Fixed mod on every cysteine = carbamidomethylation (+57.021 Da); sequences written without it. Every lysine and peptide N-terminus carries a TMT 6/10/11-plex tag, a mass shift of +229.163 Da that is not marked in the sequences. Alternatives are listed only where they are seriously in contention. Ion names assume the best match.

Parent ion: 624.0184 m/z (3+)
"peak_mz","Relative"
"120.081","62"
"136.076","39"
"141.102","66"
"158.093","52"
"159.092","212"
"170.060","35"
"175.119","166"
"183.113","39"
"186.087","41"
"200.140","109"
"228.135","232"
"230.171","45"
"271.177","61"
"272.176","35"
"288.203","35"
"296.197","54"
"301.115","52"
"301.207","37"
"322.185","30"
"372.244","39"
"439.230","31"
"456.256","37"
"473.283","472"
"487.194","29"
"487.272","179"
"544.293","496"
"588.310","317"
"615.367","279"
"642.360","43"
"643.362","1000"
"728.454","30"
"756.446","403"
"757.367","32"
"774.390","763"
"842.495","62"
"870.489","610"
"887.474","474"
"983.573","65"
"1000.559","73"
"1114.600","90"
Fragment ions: 158.093 y1-NH3 | 159.092 imm W | 175.119 y1 | 186.087 GQ internal | 200.140 LN-CO internal | 228.135 LN internal | 230.171 tag ion | 271.177 y2-NH3 | 288.203 y2 | 301.115 DGQ internal | 301.207 b1 | 372.244 b2 | 456.256 y4-NH3 | 473.283 y4 | 487.194 WDGQ internal | 487.272 b3 | 544.293 b4 | 588.310 y5 | 615.367 a5 | 643.362 b5 | 728.454 a6 | 756.446 b6 | 757.367 y6-NH3 | 774.390 y6 | 842.495 a7 | 870.489 b7 | 887.474 y7 | 983.573 b8 | 1000.559 y8 | 1114.600 y9
Interpretation: AAN[+0.9840]GVLNILWDGQLR (99%)
Modifications: deamidation on N3
Precursor error: +1.2 ppm
Bond coverage: 13 of 14
Order taken from the database: G12-Q13

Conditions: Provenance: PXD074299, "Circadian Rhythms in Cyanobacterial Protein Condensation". Material from Synechococcus elongatus PCC 7942 = FACHB-805 was analysed. The study asks how the circadian clock controls glycogen metabolism in the cyanobacterium Synechococcus elongatus PCC 7942, focusing on rhythmic condensation of glycogen synthase GlgA. Cells collected at dawn and dusk were separated into insoluble pellet and soluble supernatant fractions, and their proteomes were compared by TMT-labelled quantitative proteomics. The enzyme used for digestion was trypsin. Which instrument and fragmentation? Orbitrap Fusion Lumos and HCD.